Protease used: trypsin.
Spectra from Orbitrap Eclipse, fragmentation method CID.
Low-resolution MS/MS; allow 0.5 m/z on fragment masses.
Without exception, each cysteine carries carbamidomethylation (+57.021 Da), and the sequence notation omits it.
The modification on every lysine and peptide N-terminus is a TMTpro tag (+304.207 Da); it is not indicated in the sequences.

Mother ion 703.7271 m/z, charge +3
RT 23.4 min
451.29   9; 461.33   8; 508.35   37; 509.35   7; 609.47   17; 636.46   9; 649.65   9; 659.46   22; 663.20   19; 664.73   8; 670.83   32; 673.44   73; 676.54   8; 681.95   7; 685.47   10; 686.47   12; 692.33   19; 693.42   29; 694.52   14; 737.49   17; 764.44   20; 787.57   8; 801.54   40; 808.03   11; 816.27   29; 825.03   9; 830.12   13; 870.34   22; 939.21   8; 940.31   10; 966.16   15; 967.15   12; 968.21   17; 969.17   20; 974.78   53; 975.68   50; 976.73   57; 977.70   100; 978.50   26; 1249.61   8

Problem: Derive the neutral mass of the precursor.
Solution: Take the m/z, subtract 1.00728, multiply what remains by 3, and you get 2108.159 Da.

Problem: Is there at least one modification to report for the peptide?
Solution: No modifications to list.

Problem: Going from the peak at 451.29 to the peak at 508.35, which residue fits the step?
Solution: A residue mass of 57.02, that of glycine (G), matches the observed gap of 57.06.

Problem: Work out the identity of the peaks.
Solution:
451.29 → y1 +K
508.35 → y2 +G
636.46 → y3 +Q
693.42 → y4 +G
764.44 → y5 +A
825.03 → y14^2
461.33 → b1 +R
609.47 → b9^2
673.44 → b10^2 +Q
737.49 → b12^2 +AG
830.12 → b14^2 +QG
801.54 → b5 or b13^2
509.35 → y2 isotope
694.52 → y4 isotope

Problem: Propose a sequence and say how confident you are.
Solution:
- RPSVGSQSNQAGQGK (prob. 0.99)

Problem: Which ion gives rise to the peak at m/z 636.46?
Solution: That peak, m/z 636.46, is y3: the last 3 residues (QGK), charge 1+.

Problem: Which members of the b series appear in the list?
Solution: b1, b9, b10, b12 and b14.